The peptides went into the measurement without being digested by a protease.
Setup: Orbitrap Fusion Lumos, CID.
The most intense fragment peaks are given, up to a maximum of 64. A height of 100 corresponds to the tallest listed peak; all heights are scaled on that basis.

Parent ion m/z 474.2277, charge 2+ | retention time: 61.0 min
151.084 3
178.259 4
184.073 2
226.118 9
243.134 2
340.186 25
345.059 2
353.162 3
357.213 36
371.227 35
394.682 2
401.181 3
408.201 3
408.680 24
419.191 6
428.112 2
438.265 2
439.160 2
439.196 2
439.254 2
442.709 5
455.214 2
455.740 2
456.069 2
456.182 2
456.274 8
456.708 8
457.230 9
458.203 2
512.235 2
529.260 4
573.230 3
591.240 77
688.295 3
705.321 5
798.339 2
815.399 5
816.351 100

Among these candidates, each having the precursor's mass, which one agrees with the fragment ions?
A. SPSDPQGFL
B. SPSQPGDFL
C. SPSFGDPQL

The peptide is SPSFGDPQL (C). b and y ions with a match: 1 for A, 1 for B and 6 for C.

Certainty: very high, 99%
Explained peaks: b8 at 816.351; b6 at 591.240; y3 at 357.213; y3-NH3 at 340.186; internal PQ at 226.118; b4 at 419.191; y5 at 529.260; b4-H2O at 401.181; b7 at 688.295; b6-H2O at 573.230; y2-NH3 at 243.134; y5-NH3 at 512.235; b8-H2O at 798.339; b5-H2O at 458.203; y4-NH3 at 455.214